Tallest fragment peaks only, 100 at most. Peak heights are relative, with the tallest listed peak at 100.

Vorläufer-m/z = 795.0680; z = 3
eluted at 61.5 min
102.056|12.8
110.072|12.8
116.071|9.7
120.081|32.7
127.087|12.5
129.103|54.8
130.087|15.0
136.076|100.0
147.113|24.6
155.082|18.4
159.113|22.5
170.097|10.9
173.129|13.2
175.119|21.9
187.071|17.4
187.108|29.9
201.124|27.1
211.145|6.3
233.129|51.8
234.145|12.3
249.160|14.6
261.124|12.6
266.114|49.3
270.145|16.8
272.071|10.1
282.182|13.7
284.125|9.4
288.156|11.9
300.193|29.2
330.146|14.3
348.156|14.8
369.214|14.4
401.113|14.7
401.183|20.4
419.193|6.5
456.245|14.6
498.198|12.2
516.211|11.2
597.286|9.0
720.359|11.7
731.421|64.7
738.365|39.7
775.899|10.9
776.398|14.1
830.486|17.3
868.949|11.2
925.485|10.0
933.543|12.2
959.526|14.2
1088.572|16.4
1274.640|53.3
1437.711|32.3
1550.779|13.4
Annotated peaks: y_1 +K 147.11; y_6 731.42; y_7 +V 830.49; y_8 +E 959.53; y_9 +E 1088.57; y_11 +GE 1274.64; y_12 +Y 1437.71; y_13 +L 1550.78; y_13++ 775.90; y_15++ +SV 868.95; y_16++ +I 925.49; b_2 +EG 187.07; b_3 +P 284.13; y_1-H2O 129.10; y_1-NH3 130.09; b_3-H2O 266.11; b_5-H2O 516.21; a_1 102.06; internal GP-CO 127.09; internal GP 155.08; internal SV-CO 159.11; internal SI-CO 173.13; internal SV 187.11; internal SI 201.12; internal PY-CO 233.13; internal PY 261.12; internal SIS-H2O 270.15; internal ISV-H2O 282.18; internal SIS 288.16; internal ISV 300.19; internal PYS-H2O 330.15; internal PYS 348.16; immonium F 120.08; immonium Y 136.08; y_13++ M+1 776.40
First choice: EGPYSISVLYGEEEVPRSPFK
How sure: almost certain, 99%
Other candidates: none close
Modifications: none | Formula: C109H163N25O35 | Error: +3.3 ppm | Explained intensity: 77% | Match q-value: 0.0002 | Neutral mass: 2382.182 Da | Order not shown by the fragments: E1-G2, Y4-S5, S7-V8, G11-E12, P16-F20

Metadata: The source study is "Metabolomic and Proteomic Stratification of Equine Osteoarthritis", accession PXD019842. Sample: Equus caballus. Sample conditions: material: synovial fluid; extract: ProteoMiner depleted. The protein sample was treated with trypsin for digestion. Instrument = Q Exactive.